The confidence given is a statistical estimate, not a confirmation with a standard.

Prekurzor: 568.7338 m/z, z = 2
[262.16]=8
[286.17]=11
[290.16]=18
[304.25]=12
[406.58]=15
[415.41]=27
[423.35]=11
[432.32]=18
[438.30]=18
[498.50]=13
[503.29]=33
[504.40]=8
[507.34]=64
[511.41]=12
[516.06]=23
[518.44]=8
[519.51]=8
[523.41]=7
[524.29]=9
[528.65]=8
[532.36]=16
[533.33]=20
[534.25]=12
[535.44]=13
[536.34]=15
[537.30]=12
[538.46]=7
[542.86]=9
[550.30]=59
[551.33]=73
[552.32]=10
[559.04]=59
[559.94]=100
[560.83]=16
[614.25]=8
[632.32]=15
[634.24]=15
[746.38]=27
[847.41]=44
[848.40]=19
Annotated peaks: 559.94 -> parent-H2O^2+ | 847.41 -> y7 | 503.29 -> y4 | 746.38 -> y6 | 848.40 -> y7 M+1 | 432.32 -> y3 | 290.16 -> b2 | 634.24 -> b5 | 632.32 -> y5 | 304.25 -> y2 | 511.41 -> y8^2+ | 286.17 -> y2-H2O | 504.40 -> y4 M+1 | 262.16 -> a2 | 614.25 -> y5-H2O
Best hit: DC(pam)TNEAQER
Conf.: 90%
Theoretical neutral mass: 1135.4564 Da
Mass error: -2.9 ppm
Share of listed intensity explained: 40%
Cleavages seen: 7 of 8
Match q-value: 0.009
Order not fixed by the main ion series: E8-R9

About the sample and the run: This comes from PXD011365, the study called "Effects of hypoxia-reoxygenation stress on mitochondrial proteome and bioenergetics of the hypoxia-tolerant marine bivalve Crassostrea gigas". The sample was sourced from Magallana gigas. Recorded for this sample: material: gill mitochondria; extract: phosphoprotein-enriched mitochondrial proteins. Digestion was done with trypsin. Fragmentation method: CID. Fragment m/z values are accurate only to about 0.5.